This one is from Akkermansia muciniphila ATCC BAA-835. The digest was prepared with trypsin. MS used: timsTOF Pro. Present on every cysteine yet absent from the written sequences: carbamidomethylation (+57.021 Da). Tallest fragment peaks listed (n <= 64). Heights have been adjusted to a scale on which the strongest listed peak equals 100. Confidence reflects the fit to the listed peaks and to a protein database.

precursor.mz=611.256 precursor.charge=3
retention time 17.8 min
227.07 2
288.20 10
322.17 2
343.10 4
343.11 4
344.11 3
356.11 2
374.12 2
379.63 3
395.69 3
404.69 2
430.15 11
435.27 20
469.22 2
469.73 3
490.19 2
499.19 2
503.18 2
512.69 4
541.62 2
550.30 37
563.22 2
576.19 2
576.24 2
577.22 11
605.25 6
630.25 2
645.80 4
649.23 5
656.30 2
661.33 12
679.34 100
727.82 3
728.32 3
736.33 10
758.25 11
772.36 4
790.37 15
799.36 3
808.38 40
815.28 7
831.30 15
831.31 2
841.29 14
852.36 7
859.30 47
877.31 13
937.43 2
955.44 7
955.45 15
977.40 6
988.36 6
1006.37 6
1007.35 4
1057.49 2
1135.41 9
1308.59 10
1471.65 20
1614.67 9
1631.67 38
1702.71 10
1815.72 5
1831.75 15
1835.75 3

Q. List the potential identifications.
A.
1) EACYHDTFEEDFLR - almost certain, 99%

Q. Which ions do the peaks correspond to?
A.
ion	m/z
y2	288.20
b6-H2O^2+	379.63
y6-H2O^2+	395.69
y6^2+	404.69
b7-H2O^2+	430.15
y3	435.27
y7-H2O^2+	469.22
y7-H2O^2+ isotope	469.73
b8^2+	512.69
y4	550.30
int CYHD	576.19
b9^2+	577.22
parent-H2O^3+	605.25
y10-H2O^2+	645.80
y5-H2O	661.33
y5	679.34
y11-NH3^2+	727.82
y11-NH3^2+ isotope	728.32
y11^2+	736.33
b6-H2O	758.25
y6-H2O	790.37
y6	808.38
b7-H2O	859.30
b7	877.31
y7-H2O	937.43
y7	955.45
b8-H2O	1006.37
b9-H2O	1135.41
y10	1308.59
y11	1471.65
y12	1631.67
y13	1702.71
parent	1831.75